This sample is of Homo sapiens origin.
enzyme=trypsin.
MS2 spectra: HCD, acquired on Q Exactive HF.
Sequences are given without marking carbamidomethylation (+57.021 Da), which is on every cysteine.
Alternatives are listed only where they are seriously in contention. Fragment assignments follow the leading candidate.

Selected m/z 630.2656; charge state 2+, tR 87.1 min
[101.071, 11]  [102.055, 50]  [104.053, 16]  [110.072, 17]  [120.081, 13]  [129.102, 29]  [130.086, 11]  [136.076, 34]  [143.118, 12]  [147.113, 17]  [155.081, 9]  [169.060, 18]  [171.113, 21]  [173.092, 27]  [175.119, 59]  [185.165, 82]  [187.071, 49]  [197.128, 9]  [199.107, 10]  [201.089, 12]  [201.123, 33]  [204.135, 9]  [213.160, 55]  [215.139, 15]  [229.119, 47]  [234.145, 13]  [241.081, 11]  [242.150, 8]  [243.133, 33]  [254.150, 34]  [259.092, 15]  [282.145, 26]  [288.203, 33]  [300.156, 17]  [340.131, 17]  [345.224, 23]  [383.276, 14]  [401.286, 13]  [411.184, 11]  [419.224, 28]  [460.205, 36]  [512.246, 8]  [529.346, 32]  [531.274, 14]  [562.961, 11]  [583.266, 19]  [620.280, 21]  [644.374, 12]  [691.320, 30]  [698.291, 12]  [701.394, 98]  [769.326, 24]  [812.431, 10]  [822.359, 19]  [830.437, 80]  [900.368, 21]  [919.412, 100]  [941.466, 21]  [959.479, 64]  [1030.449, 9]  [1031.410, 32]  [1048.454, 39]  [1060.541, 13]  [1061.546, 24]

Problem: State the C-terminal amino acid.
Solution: Arginine, R.

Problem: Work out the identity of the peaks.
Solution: 102.06 = E immonium | 104.05 = M immonium | 136.08 = Y immonium | 175.12 = y1+ | 201.12 = a2+ | 229.12 = b2+ | 583.27 = y4+ | 698.29 = y5+ | 769.33 = y6+ | 900.37 = y7+ | 1031.41 = y8+

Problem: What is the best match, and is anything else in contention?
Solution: VEMMADMYNR
Assignment confidence: confident, 99%
Not ruled out: -

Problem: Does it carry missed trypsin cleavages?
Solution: None present.

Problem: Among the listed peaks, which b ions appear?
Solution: b2.